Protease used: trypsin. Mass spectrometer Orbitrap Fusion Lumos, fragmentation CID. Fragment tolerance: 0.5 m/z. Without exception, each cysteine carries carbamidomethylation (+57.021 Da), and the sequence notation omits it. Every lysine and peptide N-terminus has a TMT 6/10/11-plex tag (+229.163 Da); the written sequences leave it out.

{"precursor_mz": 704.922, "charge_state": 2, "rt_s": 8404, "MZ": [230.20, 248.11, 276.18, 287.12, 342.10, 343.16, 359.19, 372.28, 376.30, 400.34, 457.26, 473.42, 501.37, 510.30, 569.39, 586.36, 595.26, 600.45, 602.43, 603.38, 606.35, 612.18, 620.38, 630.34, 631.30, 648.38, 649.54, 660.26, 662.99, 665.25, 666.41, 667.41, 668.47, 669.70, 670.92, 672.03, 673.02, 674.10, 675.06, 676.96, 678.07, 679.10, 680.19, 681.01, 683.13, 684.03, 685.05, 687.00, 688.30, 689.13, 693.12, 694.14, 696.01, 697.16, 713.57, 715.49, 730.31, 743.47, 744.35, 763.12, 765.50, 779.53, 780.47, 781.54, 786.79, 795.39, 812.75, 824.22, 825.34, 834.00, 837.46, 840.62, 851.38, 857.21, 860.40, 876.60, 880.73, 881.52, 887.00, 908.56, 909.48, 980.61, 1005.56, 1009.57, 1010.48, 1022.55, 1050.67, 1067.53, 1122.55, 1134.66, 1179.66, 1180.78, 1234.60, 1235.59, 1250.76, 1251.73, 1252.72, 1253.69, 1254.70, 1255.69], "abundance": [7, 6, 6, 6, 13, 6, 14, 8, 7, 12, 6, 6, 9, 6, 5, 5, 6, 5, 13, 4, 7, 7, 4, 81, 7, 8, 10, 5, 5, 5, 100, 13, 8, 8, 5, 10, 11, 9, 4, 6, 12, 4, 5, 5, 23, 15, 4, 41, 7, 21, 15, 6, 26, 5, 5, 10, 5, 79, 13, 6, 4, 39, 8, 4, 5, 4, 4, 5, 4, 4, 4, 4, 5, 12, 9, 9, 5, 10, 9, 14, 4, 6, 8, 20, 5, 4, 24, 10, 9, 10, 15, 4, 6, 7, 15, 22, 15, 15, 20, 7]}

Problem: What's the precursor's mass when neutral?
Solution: Take the m/z, subtract 1.00728, multiply what remains by 2, and you get 1407.829 Da.

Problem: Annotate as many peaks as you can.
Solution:
287.12: b1
342.10: y3-NH3
359.19: y3
372.28: a2
400.34: b2
473.42: a3
501.37: b3
569.39: y5
602.43: a4
630.34: b4
631.30: b4 13C
648.38: y6-H2O
666.41: y6
667.41: y6 13C
696.01: parent-H2O++
715.49: a5
743.47: b5
744.35: b5 13C
779.53: y7
780.47: y7 13C
840.62: b6
908.56: y8
909.48: y8 13C
1009.57: y9
1010.48: y9 13C
1050.67: b8
1122.55: y10

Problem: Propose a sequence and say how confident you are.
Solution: GLTEIPPIPSR (0.99)

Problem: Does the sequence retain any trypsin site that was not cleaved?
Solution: No site was missed.

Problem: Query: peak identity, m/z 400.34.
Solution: The signal at m/z 400.34 corresponds to b2, namely the first 2 residues (GL), charge 1+.

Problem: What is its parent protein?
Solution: Keratocan (Kera, O35367), residues 63 to 73.

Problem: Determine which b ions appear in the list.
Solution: b1, b2, b3, b4, b5, b6 and b8.